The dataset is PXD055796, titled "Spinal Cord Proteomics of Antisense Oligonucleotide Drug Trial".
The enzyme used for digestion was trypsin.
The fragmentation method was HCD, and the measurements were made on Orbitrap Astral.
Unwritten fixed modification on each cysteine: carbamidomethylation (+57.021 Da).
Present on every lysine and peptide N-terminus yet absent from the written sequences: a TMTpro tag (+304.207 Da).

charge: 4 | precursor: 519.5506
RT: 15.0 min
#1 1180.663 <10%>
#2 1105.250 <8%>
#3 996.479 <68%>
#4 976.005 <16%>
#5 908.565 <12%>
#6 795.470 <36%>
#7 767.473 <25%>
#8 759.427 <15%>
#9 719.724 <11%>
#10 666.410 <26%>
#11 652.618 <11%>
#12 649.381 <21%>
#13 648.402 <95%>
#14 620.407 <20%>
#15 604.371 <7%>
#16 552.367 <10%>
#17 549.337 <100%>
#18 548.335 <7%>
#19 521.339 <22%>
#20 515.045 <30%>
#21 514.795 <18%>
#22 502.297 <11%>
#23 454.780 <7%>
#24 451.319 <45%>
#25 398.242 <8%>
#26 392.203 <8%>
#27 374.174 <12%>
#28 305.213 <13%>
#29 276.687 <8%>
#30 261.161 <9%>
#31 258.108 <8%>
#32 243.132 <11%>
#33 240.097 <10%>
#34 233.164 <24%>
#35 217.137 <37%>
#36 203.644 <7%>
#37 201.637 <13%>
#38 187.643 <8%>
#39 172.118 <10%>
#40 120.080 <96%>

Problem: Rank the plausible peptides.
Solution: PFVFLMIEQNTK
Certainty: 99%
Close rivals: n/a

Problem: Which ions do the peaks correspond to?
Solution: 451.32 -> y1; 552.37 -> y2; 276.69 -> y2 2+; 666.41 -> y3; 549.34 -> b2; 648.40 -> b3; 795.47 -> b4; 908.57 -> b5; 649.38 -> y3-NH3; 521.34 -> a2; 620.41 -> a3; 767.47 -> a4; 515.05 -> precursor-H2O 4+; 233.16 -> internal FL-CO; 240.10 -> internal EQ-H2O; 243.13 -> internal IE; 258.11 -> internal EQ; 261.16 -> internal FL; 374.17 -> internal MIE; 392.20 -> internal FLM; 120.08 -> imm. F; 305.21 -> tag ion

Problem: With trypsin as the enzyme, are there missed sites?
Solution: None present.

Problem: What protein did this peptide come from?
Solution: Alpha-1-antitrypsin (SERPINA1, P01009), residues 393 to 404.

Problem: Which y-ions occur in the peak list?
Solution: y1, y2 and y3.